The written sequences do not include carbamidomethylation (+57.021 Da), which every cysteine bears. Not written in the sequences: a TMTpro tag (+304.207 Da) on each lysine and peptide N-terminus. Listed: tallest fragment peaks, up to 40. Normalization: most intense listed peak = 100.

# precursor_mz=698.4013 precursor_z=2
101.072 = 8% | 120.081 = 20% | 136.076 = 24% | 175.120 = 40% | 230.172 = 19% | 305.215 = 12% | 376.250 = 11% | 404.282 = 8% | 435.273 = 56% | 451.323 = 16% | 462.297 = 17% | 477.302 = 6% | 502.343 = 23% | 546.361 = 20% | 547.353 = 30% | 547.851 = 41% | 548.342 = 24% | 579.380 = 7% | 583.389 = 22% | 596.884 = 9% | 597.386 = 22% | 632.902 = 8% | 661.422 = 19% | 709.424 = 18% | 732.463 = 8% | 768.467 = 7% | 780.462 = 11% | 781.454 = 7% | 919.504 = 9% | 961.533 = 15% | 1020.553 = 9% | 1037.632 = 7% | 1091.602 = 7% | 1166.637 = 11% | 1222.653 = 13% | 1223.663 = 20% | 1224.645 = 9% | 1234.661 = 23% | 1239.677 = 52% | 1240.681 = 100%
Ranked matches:
1. ATALANDFLR 0.99
Modified residues: only the fixed ones | Formula: C56[13C]7H103N15[15N]2O18 | Calculated monoisotopic mass: 1394.7843 Da | Error: +2.7 ppm | Share of listed intensity explained: 29% | Backbone bonds with an ion: 7 of 9 | From protein: Palmitoyl thioesterase CPT1C (Cpt1c, Q8BGD5) | Species: Mus musculus | Neutral mass: 1394.788 Da | Order not shown by the fragments: N6-D7, F8-L9
Annotation: 120.081 [imm F] | 175.120 [y_1+] | 305.215 [whole tag] | 376.250 [b_1+] | 435.273 [y_3+] | 477.302 [b_2+] | 548.342 [b_3+] | 661.422 [b_4+] | 732.463 [b_5+] | 919.504 [y_8+] | 961.533 [b_7+] | 1020.553 [y_9+]

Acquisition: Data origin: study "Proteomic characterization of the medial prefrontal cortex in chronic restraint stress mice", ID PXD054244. Sample source (organism): Mus musculus. Experimental condition: material: medial prefrontal cortex. Digested with trypsin. Instrument = Orbitrap Fusion Lumos.